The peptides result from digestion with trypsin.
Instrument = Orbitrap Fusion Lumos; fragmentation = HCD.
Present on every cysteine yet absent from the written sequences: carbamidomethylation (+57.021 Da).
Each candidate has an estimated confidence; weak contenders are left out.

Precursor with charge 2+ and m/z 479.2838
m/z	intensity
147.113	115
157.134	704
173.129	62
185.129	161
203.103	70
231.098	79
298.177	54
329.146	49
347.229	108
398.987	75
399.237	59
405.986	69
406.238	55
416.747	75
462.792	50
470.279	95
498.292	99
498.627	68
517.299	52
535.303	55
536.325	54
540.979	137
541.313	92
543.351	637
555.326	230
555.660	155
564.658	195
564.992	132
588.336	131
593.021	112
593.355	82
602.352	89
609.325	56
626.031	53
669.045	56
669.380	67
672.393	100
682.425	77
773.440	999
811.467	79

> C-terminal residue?
Lysine (K)

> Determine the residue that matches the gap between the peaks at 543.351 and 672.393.
The observed gap, 129.042, agrees with the residue mass of glutamate (E), 129.043.

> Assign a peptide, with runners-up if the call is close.
#1 AITEPVTVK (99%)

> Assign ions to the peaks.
{"773.440": "y7", "157.134": "a2", "543.351": "y5", "185.129": "b2", "147.113": "y1", "347.229": "y3", "672.393": "y6", "470.279": "parent-H2O++", "231.098": "int(TE)", "203.103": "int(TE-CO)", "298.177": "int(PVT)"}

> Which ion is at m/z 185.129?
Identity of m/z 185.129: b2 - the first 2 residues (AI), charge 1+.